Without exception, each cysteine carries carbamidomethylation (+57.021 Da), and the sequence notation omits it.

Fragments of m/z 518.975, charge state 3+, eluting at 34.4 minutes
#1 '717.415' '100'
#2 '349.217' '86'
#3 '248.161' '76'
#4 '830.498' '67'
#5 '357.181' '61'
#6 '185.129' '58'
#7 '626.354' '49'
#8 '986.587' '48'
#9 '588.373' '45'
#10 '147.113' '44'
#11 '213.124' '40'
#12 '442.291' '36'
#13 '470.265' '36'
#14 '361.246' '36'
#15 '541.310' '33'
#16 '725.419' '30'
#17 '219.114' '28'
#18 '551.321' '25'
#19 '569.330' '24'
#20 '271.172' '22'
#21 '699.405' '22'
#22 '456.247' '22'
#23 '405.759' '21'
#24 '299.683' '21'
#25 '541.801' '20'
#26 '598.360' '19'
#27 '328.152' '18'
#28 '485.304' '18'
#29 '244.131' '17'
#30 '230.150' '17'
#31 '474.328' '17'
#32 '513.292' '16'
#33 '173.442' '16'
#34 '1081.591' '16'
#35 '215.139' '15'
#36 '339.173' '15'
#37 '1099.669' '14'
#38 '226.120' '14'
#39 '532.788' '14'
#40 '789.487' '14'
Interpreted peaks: 147.113 -> y1; 185.129 -> a2; 213.124 -> b2; 215.139 -> int(LT); 230.150 -> y2-H2O; 244.131 -> int(DK); 248.161 -> y2; 328.152 -> b3; 357.181 -> int(IEN); 361.246 -> y3; 456.247 -> b4; 470.265 -> int(IENL); 474.328 -> y4; 532.788 -> b10-NH3²⁺; 551.321 -> b5-H2O; 569.330 -> b5; 588.373 -> y5; 598.360 -> a6; 626.354 -> b6; 699.405 -> y6-H2O; 717.415 -> y6; 725.419 -> b7; 830.498 -> y7; 986.587 -> y9; 1081.591 -> b10; 1099.669 -> y10
Candidate: [Delta:H(2)C(2)]-VSDKIGVIENLLTK
Confidence in the match: 85%
Mods: an acetaldehyde adduct on the N-terminus
Theoretical neutral mass: 1553.9029 Da
Bonds covered: 12 of 13
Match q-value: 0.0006
Source protein: Phosphoglycerate kinase (pgk, Q8RFN7)
Position in protein: 205-218

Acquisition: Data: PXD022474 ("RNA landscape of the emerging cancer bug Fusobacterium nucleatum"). The biological source of the sample is Fusobacterium nucleatum subsp. nucleatum ATCC 23726. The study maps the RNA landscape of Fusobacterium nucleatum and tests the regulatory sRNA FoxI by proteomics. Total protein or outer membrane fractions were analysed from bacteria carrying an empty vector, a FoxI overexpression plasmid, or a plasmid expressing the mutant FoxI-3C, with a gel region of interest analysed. Recorded for this sample: strain: ATCC 23726. The proteins underwent trypsin digestion. Instrument used: Orbitrap Fusion. Fragmentation used: HCD.